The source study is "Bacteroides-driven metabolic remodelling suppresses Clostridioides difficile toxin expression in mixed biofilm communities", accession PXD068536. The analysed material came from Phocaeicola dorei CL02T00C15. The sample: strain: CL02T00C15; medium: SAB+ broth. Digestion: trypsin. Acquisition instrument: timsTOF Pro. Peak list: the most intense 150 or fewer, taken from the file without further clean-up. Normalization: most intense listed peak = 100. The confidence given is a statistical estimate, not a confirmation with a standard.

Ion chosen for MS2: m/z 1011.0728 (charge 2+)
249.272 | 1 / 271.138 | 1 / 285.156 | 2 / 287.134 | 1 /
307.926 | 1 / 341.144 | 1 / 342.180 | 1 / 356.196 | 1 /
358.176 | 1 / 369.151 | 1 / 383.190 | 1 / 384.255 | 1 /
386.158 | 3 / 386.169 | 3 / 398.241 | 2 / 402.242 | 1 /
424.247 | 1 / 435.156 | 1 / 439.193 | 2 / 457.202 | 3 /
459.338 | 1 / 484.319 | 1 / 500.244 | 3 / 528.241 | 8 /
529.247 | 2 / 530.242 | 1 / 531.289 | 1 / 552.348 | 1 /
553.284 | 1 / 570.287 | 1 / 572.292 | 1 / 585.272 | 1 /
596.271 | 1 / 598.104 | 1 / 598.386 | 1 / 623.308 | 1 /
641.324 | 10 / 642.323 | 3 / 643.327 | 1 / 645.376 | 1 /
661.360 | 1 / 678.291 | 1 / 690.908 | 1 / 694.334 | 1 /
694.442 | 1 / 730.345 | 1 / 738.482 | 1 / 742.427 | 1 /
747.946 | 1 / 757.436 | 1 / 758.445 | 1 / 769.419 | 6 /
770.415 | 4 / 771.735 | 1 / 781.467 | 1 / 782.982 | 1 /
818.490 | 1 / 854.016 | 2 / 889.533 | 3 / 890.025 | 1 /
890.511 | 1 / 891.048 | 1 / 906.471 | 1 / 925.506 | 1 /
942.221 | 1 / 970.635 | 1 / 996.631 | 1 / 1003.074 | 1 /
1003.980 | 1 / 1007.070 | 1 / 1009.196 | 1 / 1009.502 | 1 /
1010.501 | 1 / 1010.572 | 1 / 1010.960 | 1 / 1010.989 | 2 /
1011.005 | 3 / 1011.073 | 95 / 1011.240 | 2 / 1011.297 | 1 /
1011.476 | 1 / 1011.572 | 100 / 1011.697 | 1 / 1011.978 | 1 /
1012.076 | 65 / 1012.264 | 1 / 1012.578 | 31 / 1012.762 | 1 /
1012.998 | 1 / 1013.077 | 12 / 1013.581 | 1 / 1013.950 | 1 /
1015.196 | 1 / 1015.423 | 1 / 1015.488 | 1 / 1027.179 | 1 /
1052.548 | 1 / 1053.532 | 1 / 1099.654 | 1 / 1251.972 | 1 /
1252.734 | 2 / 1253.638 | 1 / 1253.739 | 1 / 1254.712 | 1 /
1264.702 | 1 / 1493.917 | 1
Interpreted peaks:
  1011.073 p^2
  641.324 b8
  528.241 b7
  769.419 b9
  770.415 b9 13C
  457.202 b6
  889.533 y17^2
  500.244 a7
  386.169 b5
  642.323 b8 13C
  854.016 y16^2
  285.156 AAAA internal
  529.247 b7 13C
  439.193 b6-H2O
  1252.734 y11
  623.308 b8-H2O
  358.176 a5
  1493.917 y13
  402.242 y3
  383.190 PGEV internal
  906.471 b11-NH3
  782.982 y14^2
  818.490 y15^2
  1253.739 y11 13C
  643.327 b8 13C2
  690.908 y12^2
  1264.702 b14
  531.289 y4
  1052.548 b12
Likeliest peptide: AGDAAAALKPGEVLLLENLR
Assignment confidence: very high
Modified residues: none
Chemical formula: C89H153N25O28
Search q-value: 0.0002
Organism: Phocaeicola dorei
Neutral mass: 2020.131 Da
Order taken from the database: A1-D3, P10-E12, V13-L14, N18-R20